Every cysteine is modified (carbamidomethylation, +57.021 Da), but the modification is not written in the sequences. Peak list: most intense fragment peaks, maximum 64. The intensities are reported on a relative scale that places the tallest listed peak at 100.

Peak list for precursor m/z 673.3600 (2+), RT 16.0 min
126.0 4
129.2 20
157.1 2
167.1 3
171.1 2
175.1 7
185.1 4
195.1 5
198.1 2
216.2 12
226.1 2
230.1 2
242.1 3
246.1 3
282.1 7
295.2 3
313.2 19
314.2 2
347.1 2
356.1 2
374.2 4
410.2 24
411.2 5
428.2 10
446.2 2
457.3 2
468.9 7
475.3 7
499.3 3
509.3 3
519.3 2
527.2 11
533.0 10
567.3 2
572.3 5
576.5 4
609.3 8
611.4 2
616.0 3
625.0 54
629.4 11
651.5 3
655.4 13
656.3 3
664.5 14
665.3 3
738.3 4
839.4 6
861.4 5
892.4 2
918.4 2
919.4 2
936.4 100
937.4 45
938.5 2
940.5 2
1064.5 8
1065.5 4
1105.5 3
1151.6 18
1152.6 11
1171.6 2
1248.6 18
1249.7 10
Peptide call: PPSKPTEYVTAR (0.99)
Modified residues: none
Formula: C60H96N16O19
Precursor mass error: +1.2 ppm
Intensity explained: 70%
Cleavages seen: 11 of 11
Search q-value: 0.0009
Protein: Titin (TTN, Q8WZ42)
Measured neutral mass: 1344.705 Da
Ion assignments: 157.1: y1-H2O, 167.1: a2, 175.1: y1, 195.1: b2, 246.1: y2, 282.1: b3, 347.1: y3, 410.2: b4, 411.2: b4 13C, 428.2: y4-H2O, 446.2: y4, 468.9: y8²⁺, 533.0: y9²⁺, 576.5: y10²⁺, 609.3: y5, 625.0: y11²⁺, 664.5: precursor-H2O²⁺, 738.3: y6, 839.4: y7, 918.4: y8-H2O, 936.4: y8, 937.4: y8 13C, 1064.5: y9, 1065.5: y9 13C, 1151.6: y10, 1152.6: y10 13C, 1171.6: b11, 1248.6: y11, 1249.7: y11 13C

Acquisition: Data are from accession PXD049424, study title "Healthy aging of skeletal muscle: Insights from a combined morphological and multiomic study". Organism: Homo sapiens. Conditions of this sample: material: skeletal muscle biopsy; clinical group: healthy (no neuromuscular disorder); extract: whole tissue protein lysate, tryptic digest. The protease here was trypsin. Instrument = Orbitrap Fusion Lumos; fragmentation = HCD. Fragment m/z values are accurate only to about 0.5.